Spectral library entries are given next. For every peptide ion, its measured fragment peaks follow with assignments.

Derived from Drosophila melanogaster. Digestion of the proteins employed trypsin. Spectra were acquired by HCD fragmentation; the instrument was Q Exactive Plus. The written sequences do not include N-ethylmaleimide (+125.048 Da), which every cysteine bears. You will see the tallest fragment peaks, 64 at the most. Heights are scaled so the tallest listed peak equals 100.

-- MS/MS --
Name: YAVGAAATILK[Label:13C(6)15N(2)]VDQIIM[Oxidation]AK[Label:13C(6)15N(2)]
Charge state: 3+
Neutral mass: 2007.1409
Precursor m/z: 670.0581
peak_mz              RelativeIntensity    label
==============================================================
143.118              10                   int AV-CO
147.113              9
155.127              7                    y1
157.097              7                    int VG
171.113              9                    int AV
173.129              15
175.119              10
183.150              6
185.128              13
185.165              23
187.144              7                    int TI-CO
199.181              8
201.124              18
207.113              79                   a2
213.160              19
215.139              9                    int TI
226.164              7                    y2
228.134              9                    int AVG
229.119              13
235.108              100                  b2
249.160              8
269.093              10
271.141              6                    int GAAA
287.176              6
289.155              6
299.171              9                    int AVGA
328.187              12
342.201              6
359.029              11
361.026              13
373.200              9                    y3
431.089              7
441.271              7
457.231              6
467.262              8
486.285              6                    y4
502.250              10
513.292              22
586.826              7
595.862              7                    y10 2+
665.311              12
702.929              14                   y12 2+
729.892              7
738.446              15                   y13 2+
773.964              17                   y14 2+
805.995              21                   y16-CH4SO 2+
809.484              12                   y15 2+
815.441              8
837.493              7
837.995              75                   y16 2+
842.453              10                   y7
855.530              19                   y17-CH4SO 2+
887.529              59                   y17 2+
891.050              6                    y18-CH4SO 2+
900.544              9
923.047              15                   y18 2+
929.486              6
941.521              13                   y8
986.502              6
1007.517             14
1025.577             17
1058.531             7
1077.631             15                   y9
1190.717             15                   y10
Est. probability: 99%

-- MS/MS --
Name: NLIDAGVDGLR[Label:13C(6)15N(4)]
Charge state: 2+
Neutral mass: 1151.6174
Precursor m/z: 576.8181
peak_mz              RelativeIntensity    label
==============================================================
84.045               6
84.081               5
86.097               83                   L/I immonium
88.040               9                    D immonium
90.095               6
101.072              7
102.056              4
110.072              9
112.113              9
120.081              10
129.103              7
136.076              7
137.117              14
147.113              4
155.118              5
155.127              5
157.134              4
159.092              5
171.113              4                    int GL
183.113              13
183.149              31
185.128              8                    y1
199.108              4
199.181              6
200.140              100                  a2
201.124              6                    int ID-CO
211.144              9
215.103              11                   int VD
225.087              8
228.134              60                   b2
229.119              6                    int ID
243.098              11
260.197              3
300.119              10
313.187              6
329.192              4
338.171              4
341.219              19                   b3
355.070              4
355.233              15                   y3
356.182              4
470.260              6                    y4
525.309              4
572.359              4
626.350              17                   y6
629.871              6
641.350              4
659.394              3
686.413              13
695.418              10
697.387              25                   y7
714.403              4
729.402              9
740.418              8
742.957              4
811.412              4
812.414              66                   y8
829.429              4
839.471              5
924.447              3
925.499              51                   y9
944.456              12
968.529              3
1048.569             5
Est. probability: 99%

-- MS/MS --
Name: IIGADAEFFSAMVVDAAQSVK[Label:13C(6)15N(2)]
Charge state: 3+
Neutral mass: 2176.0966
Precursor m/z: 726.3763
peak_mz              RelativeIntensity    label
==============================================================
155.127              10                   y1
162.091              7
169.086              4
171.149              6                    int VV-CO
175.119              5
185.128              7
185.165              6
187.144              5
199.145              5                    int VV
199.181              31                   a2
201.123              5
203.121              6                    int MV-CO
215.139              4
227.176              15                   b2
229.119              3
231.117              5                    int MV
243.134              4
254.196              4                    y2
284.197              4                    b3
286.140              4                    int VDA
309.160              10
314.171              4                    int VVD
319.145              4
336.202              4
341.228              13                   y3
357.177              4                    int IGAD
364.167              5
408.223              14
413.230              4                    y8 2+
469.287              11                   y4
517.254              13
540.324              14                   y5
552.772              15
591.242              4
611.361              25                   y6
670.341              9                    b7
677.335              4
679.348              4
704.326              4
704.391              3
758.441              9
759.435              4
817.409              12                   b8
824.456              4
825.456              100                  y8
851.395              4
860.446              4
869.447              5
871.523              5
878.370              4
924.525              42                   y9
957.465              3
964.476              5                    b9
1009.466             4
1033.500             12                   b10-H2O
1055.565             21                   y10
1069.565             4
1104.533             13                   b11-H2O
1115.596             10
1122.547             22                   b11
1126.604             9                    y11
1213.635             12                   y12
1253.591             9                    b12
1360.708             4                    y13
Est. probability: 99%

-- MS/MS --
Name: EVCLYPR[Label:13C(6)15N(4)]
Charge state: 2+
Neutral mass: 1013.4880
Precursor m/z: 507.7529
peak_mz              RelativeIntensity    label
==============================================================
72.082               33                   V immonium
74.061               4
84.045               11                   E-H2O immonium
84.082               5
86.097               89                   L/I immonium
87.376               4
90.095               6
97.241               5
101.071              5
102.055              13                   a1
110.072              6
120.081              15
129.103              10
130.087              3
136.076              19                   Y immonium
137.117              8
143.118              3
147.113              5
155.127              6
157.134              5
171.113              4
173.129              4
175.119              3
183.113              46
183.149              4
185.128              24                   y1
185.165              3
189.087              9
201.069              88
201.124              84                   a2
211.108              16                   b2-H2O
215.139              6
217.082              8
228.135              5
229.119              18                   b2
235.145              4
249.160              3
264.156              10
282.180              83                   y2
300.608              3
314.153              31                   int CL-CO
342.149              11                   int CL
385.188              3                    y5-NH3 2+
393.696              18                   y5 2+
411.171              4
439.165              69                   b3-H2O
444.242              5
445.244              100                  y3
457.176              3                    b3
494.306              4
498.797              8
499.291              10
524.255              3
545.813              3
546.314              4
552.250              3                    b4-H2O
557.329              5
558.328              67                   y4
581.331              4
651.844              3
687.405              5
728.401              3
785.383              4
786.385              87                   y5
Est. probability: 99%